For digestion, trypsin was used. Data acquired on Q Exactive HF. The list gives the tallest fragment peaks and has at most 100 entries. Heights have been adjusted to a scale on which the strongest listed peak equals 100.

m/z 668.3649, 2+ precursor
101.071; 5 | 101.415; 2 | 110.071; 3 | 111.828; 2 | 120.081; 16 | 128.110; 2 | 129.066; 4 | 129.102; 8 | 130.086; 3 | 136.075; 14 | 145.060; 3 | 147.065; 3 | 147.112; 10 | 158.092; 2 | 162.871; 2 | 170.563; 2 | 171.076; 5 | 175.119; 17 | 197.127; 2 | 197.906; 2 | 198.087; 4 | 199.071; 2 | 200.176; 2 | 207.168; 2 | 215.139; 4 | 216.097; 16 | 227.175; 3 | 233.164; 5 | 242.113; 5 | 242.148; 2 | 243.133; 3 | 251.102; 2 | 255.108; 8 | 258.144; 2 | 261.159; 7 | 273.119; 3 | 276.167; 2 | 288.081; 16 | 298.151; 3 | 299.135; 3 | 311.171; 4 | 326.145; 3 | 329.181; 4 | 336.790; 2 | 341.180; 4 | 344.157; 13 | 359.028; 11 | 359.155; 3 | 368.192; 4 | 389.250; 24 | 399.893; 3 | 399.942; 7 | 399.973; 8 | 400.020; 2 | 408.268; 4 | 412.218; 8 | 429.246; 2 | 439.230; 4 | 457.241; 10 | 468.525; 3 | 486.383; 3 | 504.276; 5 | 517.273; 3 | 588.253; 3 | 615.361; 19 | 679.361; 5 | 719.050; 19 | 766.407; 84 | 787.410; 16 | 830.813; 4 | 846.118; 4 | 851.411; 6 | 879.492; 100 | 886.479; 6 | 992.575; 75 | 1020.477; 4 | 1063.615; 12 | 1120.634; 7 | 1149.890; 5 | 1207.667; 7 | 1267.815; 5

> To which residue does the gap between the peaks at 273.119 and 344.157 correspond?
A gap of 71.038 fits alanine (A), residue mass 71.037.

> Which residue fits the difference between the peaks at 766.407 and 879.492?
Gap of 113.085 observed, consistent with residue mass 113.084 for leucine or isoleucine (L/I).

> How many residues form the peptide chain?
The peptide has 13 residues.

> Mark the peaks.
175.119,y1 +R
276.167,y2 +T
389.250,y3 +I
504.276,y4 +D
766.407,y6 +VY
879.492,y7 +L
992.575,y8 +L
1063.615,y9 +A
1120.634,y10 +G
1207.667,y11 +S
129.066,b2 +GA
216.097,b3 +S
273.119,b4 +G
344.157,b5 +A
457.241,b6 +L
158.092,y1-NH3
198.087,b3-H2O
255.108,b4-H2O
326.145,b5-H2O
439.230,b6-H2O
101.071,a2
429.246,a6
145.060,int(SG)
197.127,int(IT-H2O)
215.139,int(IT)
227.175,int(LL)
242.148,int(GAL)
329.181,int(SGAL)
136.075,immonium Y

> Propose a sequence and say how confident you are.
GASGALLVYDITR, probability 0.99

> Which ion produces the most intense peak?
m/z 879.492, ion y7, the last 7 residues (LVYDITR), charge 1+.